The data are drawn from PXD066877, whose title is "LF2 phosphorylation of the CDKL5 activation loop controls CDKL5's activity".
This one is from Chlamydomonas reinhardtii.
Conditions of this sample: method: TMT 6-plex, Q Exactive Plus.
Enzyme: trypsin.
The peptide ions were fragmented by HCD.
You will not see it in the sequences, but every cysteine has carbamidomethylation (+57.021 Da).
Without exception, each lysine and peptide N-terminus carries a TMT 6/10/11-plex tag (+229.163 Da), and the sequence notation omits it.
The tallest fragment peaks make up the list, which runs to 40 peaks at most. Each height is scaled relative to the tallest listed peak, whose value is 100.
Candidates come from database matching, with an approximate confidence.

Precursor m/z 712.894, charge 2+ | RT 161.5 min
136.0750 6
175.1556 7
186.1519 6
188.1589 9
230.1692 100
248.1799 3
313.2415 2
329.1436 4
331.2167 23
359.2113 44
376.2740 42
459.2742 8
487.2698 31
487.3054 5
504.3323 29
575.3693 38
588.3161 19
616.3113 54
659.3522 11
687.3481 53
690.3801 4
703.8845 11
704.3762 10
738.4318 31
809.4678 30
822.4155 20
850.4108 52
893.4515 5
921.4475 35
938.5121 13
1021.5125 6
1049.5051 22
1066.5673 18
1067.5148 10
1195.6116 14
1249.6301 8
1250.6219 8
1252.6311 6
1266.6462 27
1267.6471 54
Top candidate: EQEAYAQK (confidence 0.99)
Chemical formula: C57[13C]8H103N13[15N]2O20
Monoisotopic mass: 1423.7713 Da
Matched intensity: 82%
Backbone bonds with an ion: 7 of 7
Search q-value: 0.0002
Protein match: Cilia- and flagella-associated protein 74 (CFAP74, D4P3R7)
Position in protein: 399-406
Taxon: Chlamydomonas reinhardtii
Precursor neutral mass: 1423.773 Da
Order not shown by the fragments: none
Fragment ions:
136.0750 6 imm(Y)
175.1556 7 ?
186.1519 6 ?
188.1589 9 ?
230.1692 100 whole tag
248.1799 3 ?
313.2415 2 ?
329.1436 4 int. QEA
331.2167 23 a1
359.2113 44 b1
376.2740 42 y1
459.2742 8 a2
487.2698 31 b2
487.3054 5 y2-NH3
504.3323 29 y2
575.3693 38 y3
588.3161 19 a3
616.3113 54 b3
659.3522 11 a4
687.3481 53 b4
690.3801 4 ?
703.8845 11 p-H2O 2+
704.3762 10 p-NH3 2+
738.4318 31 y4
809.4678 30 y5
822.4155 20 a5
850.4108 52 b5
893.4515 5 a6
921.4475 35 b6
938.5121 13 y6
1021.5125 6 a7
1049.5051 22 b7
1066.5673 18 y7
1067.5148 10 ?
1195.6116 14 ?
1249.6301 8 ?
1250.6219 8 ?
1252.6311 6 ?
1266.6462 27 ?
1267.6471 54 ?